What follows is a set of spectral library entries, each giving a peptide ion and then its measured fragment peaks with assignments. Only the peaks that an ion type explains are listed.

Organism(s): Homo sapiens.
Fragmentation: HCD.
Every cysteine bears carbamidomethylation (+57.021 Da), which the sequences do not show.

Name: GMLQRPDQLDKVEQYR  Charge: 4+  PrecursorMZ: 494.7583
136.076	6	imm(Y)
158.093	6	y1-NH3
161.075	37	a2
175.120	21	y1
189.070	23	b2
201.125	5	internal LD-CO
229.120	5	internal LD
242.151	8	internal LQ
244.131	7	internal DK
285.168	7	internal QR
321.157	10	y2-NH3
338.184	10	y2
341.147	6	internal PDQ
357.178	5	internal DQL
369.190	6	internal RPD
398.253	15	internal LQR
403.217	5	y6-NH3^2
411.729	16	y6^2
449.217	5	y3-NH3
466.244	37	y3
469.246	7	y7^2
497.250	27	internal QRPD
516.273	5	y12^3
558.960	20	y13^3
569.259	5	internal PDQLD
577.274	10	y4-H2O
578.262	5	y4-NH3
580.811	9	y9-H2O^2
581.305	14	y9-NH3^2
589.816	5	y9^2
595.287	100	y4
596.655	30	y14^3
694.355	98	y5
822.452	32	y6
937.480	28	y7
Estimated confidence: 0.99

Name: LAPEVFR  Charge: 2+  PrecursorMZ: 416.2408
120.081	9	imm(F)
157.134	23	a2
158.093	1	y1-NH3
175.120	7	y1
185.129	12	b2
199.109	12	internal PE-CO
227.103	14	internal PE
305.161	3	y2-NH3
315.176	2	y5-H2O^2
322.188	6	y2
324.180	100	y5^2
326.172	5	internal PEV
359.703	1	y6^2
404.230	1	y3-NH3
421.257	35	y3
532.290	3	y4-H2O
550.300	44	y4
630.329	3	y5-NH3
647.353	65	y5
718.392	6	y6
Estimated confidence: 0.99